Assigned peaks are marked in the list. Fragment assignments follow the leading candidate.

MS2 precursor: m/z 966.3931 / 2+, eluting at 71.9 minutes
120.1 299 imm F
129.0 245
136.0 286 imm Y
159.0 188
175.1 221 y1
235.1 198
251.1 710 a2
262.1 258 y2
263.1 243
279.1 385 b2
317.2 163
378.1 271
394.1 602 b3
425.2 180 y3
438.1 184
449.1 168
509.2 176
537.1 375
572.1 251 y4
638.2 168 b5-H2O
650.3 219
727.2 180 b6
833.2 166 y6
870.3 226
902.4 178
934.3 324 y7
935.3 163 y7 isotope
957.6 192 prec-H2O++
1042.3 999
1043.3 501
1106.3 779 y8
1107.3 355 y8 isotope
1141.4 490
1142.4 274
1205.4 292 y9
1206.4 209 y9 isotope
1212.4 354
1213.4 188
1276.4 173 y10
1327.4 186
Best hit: DYDFDAVD(+57.02)TNM(+15.99)FYSR, 90%
PTMs: carbamidomethylation on D8 and oxidation on M11
Chemical formula: C84H114N20O31S
Monoisotopic mass: 1930.7680 Da
Precursor error: +1.9 ppm
Intensity explained: 52%
Precursor neutral mass: 1930.772 Da

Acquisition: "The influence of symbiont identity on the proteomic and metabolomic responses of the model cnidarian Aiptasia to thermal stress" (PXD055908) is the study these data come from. This sample is of Exaiptasia diaphana origin. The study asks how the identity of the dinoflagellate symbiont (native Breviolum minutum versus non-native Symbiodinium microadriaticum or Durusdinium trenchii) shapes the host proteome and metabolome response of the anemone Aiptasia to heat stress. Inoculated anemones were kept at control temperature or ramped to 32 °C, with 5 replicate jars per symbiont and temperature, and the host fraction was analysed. Conditions of this sample: material: host tissue fraction (symbionts removed). Proteins were proteolysed with trypsin. Peptides were fragmented with HCD and the spectra were recorded on Orbitrap Fusion Lumos. Fragment m/z values are accurate only to about 0.5.